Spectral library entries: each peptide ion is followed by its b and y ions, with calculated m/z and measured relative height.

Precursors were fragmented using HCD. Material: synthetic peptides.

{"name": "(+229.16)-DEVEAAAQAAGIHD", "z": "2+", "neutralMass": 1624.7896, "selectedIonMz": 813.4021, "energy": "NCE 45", "mzs": [702.351,271.104,773.388,844.425,474.240,573.308,345.197,915.462,1043.521,1114.558,441.209,384.188,512.246,583.283,1185.595], "intensities": [100,96,95,73,66,41,37,34,14,6,4,2,2,2,2], "ion": ["b4+","y2+","b5+","b6+","b2+","b3+","b1+","b7+","b8+","b9+","y4+","y3+","y5+","y6+","b10+"]}

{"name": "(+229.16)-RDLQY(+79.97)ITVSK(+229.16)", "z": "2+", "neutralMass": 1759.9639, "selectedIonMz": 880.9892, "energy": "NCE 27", "mzs": [463.308,501.298,386.271,376.276,1260.680,663.424,614.382,1298.671,1375.707,562.376,776.508,742.441,1098.555,1385.703,1019.538], "intensities": [100,83,75,58,35,32,27,26,22,20,15,14,14,8,7], "ion": ["y2+","b2+","b1+","y1+","y8+","y4+","b3+","b8+","y9+","y3+","y5+","b4+","b6+","b9+","y6+"]}

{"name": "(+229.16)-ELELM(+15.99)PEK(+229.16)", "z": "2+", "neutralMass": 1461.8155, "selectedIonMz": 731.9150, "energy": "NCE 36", "mzs": [602.371,601.339,714.424,359.213,376.276,472.297,861.459,749.406,862.491,505.318,991.533,1087.554,1104.617], "intensities": [100,81,62,53,40,27,13,7,6,4,3,2,2], "ion": ["y3+","b3+","b4+","b1+","y1+","b2+","b5+","y4+","y5+","y2+","y6+","b7+","y7+"]}

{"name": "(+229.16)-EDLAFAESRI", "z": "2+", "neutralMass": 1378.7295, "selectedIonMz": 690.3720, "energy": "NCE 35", "mzs": [375.235,474.240,658.361,906.504,1005.509,805.429,624.825,876.466,587.324,793.420,359.213,1021.531,132.102,575.315,288.203,722.383,1092.541], "intensities": [100,88,68,50,50,47,41,41,32,29,24,18,9,9,6,6,6], "ion": ["y3+","b2+","b4+","y8+","b7+","b5+","b9++","b6+","b3+","y7+","b1+","y9+","y1+","y5+","y2+","y6+","b8+"]}

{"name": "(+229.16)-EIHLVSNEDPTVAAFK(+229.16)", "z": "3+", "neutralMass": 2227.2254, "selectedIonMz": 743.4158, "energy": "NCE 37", "mzs": [609.356,665.418,305.182,594.381,523.344,361.724,722.440,376.276,472.297,633.830,821.508,962.587,764.487,359.213,411.258,576.317,1266.653,865.534,454.774,511.795,908.540,1022.583,1077.614,682.356,1151.626,732.880,481.797,1206.657,1407.732], "intensities": [100,88,83,64,59,50,50,44,42,42,34,34,28,19,19,17,15,14,10,8,6,5,5,4,4,2,1,1,1], "ion": ["b3+","y4+","b3++","y3+","y2+","b4++","b4+","y1+","b2+","b9++","b5+","y7+","y5+","b1+","b5++","b8++","b9+","y6+","b6++","b7++","b6+","b7+","y8+","b10++","b8+","b11++","y7++","y9+","y11+"]}